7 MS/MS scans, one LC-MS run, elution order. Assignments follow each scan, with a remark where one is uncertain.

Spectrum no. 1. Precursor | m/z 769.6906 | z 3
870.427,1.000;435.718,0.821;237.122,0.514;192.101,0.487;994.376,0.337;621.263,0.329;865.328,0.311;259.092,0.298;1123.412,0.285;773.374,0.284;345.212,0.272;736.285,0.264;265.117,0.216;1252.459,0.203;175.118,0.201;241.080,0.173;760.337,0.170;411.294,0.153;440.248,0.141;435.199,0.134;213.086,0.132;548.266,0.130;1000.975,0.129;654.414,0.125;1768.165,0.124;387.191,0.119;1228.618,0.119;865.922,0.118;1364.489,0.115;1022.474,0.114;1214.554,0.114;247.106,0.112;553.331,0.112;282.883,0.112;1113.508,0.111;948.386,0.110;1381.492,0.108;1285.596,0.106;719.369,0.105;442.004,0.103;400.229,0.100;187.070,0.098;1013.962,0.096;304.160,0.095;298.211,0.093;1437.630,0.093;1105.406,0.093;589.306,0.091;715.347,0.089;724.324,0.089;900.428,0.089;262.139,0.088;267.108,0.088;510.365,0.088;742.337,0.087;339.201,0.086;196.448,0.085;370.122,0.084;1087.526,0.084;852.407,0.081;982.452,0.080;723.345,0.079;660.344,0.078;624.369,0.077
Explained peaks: 262.139 = y2; 548.266 = y5; 773.374 = y7; 387.191 = y7^2; 870.427 = y8; 435.718 = y8^2; 1113.508 = y11; 1214.554 = y12; 1285.596 = y13; 265.117 = b2; 982.452 = y9-NH3; 247.106 = b2-H2O; 1013.962 = b20-H2O^2; 237.122 = a2
Proposed sequence: YTSSFAAHRATGGEPPQSAQDK as its M+1 isotope (90%)
Chemical formula: C98H148N30O35
Theoretical neutral mass: 2305.0723 Da
Order not fixed by the main ion series: Y1-T2, S3-R9, G12-E14, P16-Q17, S18-Q20, D21-K22

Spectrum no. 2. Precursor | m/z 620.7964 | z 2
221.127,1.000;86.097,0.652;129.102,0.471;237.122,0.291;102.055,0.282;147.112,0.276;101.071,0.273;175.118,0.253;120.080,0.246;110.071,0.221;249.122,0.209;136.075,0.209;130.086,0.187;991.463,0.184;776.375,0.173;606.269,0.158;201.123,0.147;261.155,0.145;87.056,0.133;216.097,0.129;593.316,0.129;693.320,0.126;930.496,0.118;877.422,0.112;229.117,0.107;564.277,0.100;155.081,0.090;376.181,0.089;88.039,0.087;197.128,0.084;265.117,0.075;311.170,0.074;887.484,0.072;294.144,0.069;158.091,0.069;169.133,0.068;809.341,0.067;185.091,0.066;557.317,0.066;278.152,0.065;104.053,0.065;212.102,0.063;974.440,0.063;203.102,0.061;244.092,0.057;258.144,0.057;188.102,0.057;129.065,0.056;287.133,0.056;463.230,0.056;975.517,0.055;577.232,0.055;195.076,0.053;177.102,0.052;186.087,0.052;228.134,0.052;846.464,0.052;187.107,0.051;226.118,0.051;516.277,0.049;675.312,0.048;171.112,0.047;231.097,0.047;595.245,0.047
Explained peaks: 147.112 = y1; 261.155 = y2; 376.181 = y3; 606.269 = y5; 776.375 = y7; 877.422 = y8; 991.463 = y9; 249.122 = b2; 129.102 = y1-H2O; 130.086 = y1-NH3; 974.440 = y9-NH3; 221.127 = a2; 171.112 = int GI; 188.102 = int NT-CO; 203.102 = int TE-CO; 216.097 = int NT; 231.097 = int TE; 86.097 = immonium L/I; 87.056 = immonium N; 88.039 = immonium D; 102.055 = immonium E; 120.080 = immonium F
Proposed sequence: TFNTGITEDNK as its M+1 isotope (99%)
Chemical formula: C52H82N14O21
Theoretical neutral mass: 1238.5779 Da
Order not fixed by the main ion series: T1-F2, G5-I6, T7-E8

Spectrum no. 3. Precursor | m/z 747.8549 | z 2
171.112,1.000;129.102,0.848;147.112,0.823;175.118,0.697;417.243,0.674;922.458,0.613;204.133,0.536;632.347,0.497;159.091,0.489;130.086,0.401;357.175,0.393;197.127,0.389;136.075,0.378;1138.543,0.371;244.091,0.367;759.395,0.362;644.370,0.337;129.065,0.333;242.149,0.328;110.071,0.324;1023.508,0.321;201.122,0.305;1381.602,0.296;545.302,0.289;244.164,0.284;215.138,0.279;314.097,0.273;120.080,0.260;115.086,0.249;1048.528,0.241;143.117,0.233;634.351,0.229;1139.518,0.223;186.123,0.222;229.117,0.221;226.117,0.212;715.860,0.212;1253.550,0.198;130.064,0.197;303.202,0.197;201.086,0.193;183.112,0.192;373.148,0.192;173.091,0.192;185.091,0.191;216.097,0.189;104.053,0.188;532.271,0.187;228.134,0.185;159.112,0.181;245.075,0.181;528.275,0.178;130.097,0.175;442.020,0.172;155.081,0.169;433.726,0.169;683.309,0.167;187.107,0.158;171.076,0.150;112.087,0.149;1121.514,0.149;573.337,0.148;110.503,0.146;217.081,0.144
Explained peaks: 147.112 = y1; 204.133 = y2; 303.202 = y3; 417.243 = y5; 545.302 = y6; 644.370 = y7; 759.395 = y8; 922.458 = y9; 1023.508 = y10; 1253.550 = y12; 171.112 = b2; 242.149 = b3; 357.175 = b4; 129.102 = y1-H2O; 130.086 = y1-NH3; 186.123 = y2-H2O; 187.107 = y2-NH3; 528.275 = y6-NH3; 1121.514 = y11-NH3; 143.117 = a2; 129.065 = int GA; 217.081 = int N[+0.9840]T; 228.134 = int VQ; 244.091 = int GAD; 136.075 = immonium Y
Proposed sequence: IGADN[+0.9840]TYDVQGGVGK (99%)
Chemical formula: C63H99N17O25
Theoretical neutral mass: 1493.6998 Da
Order not fixed by the main ion series: I1-G2

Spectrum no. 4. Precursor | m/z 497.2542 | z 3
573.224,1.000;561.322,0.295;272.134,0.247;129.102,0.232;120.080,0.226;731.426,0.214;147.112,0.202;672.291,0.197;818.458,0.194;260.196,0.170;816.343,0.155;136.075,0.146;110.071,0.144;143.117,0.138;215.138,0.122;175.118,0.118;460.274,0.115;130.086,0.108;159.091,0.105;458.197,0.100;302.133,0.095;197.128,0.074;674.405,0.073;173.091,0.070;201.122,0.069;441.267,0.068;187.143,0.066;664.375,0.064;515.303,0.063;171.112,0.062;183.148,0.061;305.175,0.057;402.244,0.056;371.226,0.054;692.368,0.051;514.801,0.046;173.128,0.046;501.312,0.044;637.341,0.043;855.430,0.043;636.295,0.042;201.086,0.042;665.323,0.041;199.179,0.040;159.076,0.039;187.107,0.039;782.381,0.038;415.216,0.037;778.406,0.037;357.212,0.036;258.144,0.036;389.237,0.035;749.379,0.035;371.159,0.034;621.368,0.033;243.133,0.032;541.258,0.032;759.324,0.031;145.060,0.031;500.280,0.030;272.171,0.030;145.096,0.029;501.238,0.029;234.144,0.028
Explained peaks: 147.112 = y1; 260.196 = y2; 389.237 = y3; 460.274 = y4; 561.322 = y5; 674.405 = y6; 731.426 = y7; 818.458 = y8; 272.134 = b2; 458.197 = b4; 573.224 = b5; 672.291 = b6; 759.324 = b7; 816.343 = b8; 129.102 = y1-H2O; 130.086 = y1-NH3; 371.226 = y3-H2O; 357.212 = y7-H2O^2; 371.159 = b7-H2O^2; 143.117 = int GL-CO; 145.060 = int SG; 145.096 = int TA-CO; 171.112 = int GL; 173.091 = int TA; 187.107 = int VS; 187.143 = int LT-CO; 197.128 = int LT-H2O; 201.086 = int AE; 215.138 = int LT; 243.133 = int EL; 258.144 = int SGL; 302.133 = int DVS; 415.216 = int LTAE
Proposed sequence: RN[+0.9840]GEDVSGLTAELK (90%)
Chemical formula: C61H104N18O25
Theoretical neutral mass: 1488.7420 Da
Order not fixed by the main ion series: R1-N2, G3-E4

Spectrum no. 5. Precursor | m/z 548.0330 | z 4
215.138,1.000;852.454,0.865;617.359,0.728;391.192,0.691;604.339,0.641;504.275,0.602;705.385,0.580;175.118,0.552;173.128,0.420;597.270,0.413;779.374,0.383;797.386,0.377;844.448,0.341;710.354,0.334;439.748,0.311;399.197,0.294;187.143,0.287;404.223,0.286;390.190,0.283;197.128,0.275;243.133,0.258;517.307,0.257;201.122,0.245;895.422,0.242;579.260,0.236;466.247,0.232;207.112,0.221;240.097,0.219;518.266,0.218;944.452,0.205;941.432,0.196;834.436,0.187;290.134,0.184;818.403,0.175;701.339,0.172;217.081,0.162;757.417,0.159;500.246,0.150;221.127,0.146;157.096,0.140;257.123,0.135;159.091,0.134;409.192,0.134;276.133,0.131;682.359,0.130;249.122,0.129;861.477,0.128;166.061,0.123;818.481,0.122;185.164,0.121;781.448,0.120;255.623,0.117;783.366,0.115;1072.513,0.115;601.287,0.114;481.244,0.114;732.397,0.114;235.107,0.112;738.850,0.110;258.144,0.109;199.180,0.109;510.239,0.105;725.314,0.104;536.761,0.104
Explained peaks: 175.118 = y1; 391.192 = y3; 504.275 = y4; 617.359 = y5; 861.477 = y7; 409.192 = b3; 510.239 = b4; 255.623 = b4^2; 597.270 = b5; 710.354 = b6; 797.386 = b7; 399.197 = b7^2; 944.452 = b8; 1072.513 = b9; 536.761 = b9^2; 757.417 = y6-NH3; 844.448 = y7-NH3; 579.260 = b5-H2O; 290.134 = b5-H2O^2; 779.374 = b7-H2O; 390.190 = b7-H2O^2; 682.359 = a6
Proposed sequence: RHDTSLSFQQQSR[+0.9840]LISER (90%)
Chemical formula: C91H149N31O32
Theoretical neutral mass: 2188.0985 Da
Order not fixed by the main ion series: R1-D3, S12-R13, S16-E17

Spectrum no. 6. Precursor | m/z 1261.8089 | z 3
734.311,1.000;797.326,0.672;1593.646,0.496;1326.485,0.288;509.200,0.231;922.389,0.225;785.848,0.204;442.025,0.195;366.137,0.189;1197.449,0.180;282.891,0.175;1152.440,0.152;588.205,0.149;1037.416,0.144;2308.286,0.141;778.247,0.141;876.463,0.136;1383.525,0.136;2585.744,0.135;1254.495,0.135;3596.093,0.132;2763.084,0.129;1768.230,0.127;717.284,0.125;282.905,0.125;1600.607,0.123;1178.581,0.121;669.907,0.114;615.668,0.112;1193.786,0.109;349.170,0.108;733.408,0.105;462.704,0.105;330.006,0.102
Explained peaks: 349.170 = y3; 509.200 = y4; 734.311 = y6; 922.389 = y8; 1037.416 = y9; 1197.449 = y10; 1326.485 = y11; 1593.646 = y14; 797.326 = y14^2; 1152.440 = b10; 717.284 = y6-NH3; 588.205 = int PQC[+57.0215]SD
Proposed sequence: C[+57.0215]GAPC[+57.0215]TTEQFTC[+57.0215]GN[+0.9840]GC[+57.0215]C[+57.0215]LDPGLEC[+57.0215]DSTPQC[+57.0215]SDK (80%); or C[+57.0215]GAPC[+57.0215]TTEQFTC[+57.0215]GNGC[+57.0215]C[+57.0215]LDPGLEC[+57.0215]DSTPQC[+57.0215]SDK as its M+1 isotope (5%)
A deamidated peptide is hard to tell from a heavier isotope of the unmodified one.

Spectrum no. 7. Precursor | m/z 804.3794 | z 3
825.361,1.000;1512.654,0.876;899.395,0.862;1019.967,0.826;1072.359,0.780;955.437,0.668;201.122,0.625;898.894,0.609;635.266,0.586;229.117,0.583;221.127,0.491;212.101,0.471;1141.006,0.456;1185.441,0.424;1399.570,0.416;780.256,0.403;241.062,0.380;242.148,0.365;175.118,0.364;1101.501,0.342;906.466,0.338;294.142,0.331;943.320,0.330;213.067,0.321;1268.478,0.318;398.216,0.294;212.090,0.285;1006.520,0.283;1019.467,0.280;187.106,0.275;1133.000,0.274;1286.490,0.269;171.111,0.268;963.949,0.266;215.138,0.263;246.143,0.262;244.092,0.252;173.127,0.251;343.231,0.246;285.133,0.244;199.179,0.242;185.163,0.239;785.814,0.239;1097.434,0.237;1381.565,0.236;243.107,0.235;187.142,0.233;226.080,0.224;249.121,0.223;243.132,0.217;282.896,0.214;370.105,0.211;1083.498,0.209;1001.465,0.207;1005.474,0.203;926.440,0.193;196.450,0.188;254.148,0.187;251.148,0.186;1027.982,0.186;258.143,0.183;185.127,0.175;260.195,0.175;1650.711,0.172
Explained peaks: 246.143 = y2; 241.062 = b2; 370.105 = b3; 780.256 = b7; 943.320 = b8; 1072.359 = b9; 1185.441 = b10; 1286.490 = b11; 1399.570 = b12; 1512.654 = b13; 825.361 = b14^2; 898.894 = b15^2; 955.437 = b16^2; 1019.467 = b17^2; 1083.498 = b18^2; 229.117 = y2-NH3; 1268.478 = b11-H2O; 1381.565 = b12-H2O; 213.067 = a2; 398.216 = int LHF; 899.395 = b15^2+i
Proposed sequence: C[+39.9949]PESGEHYEITLLHFLQQNL (75%)

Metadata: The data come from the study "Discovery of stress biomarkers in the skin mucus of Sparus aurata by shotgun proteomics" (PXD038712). Origin (species): Sparus aurata. Experimental condition: material: skin mucus; treatment: hypoxia. Digestion enzyme: trypsin. Data acquired on Q Exactive.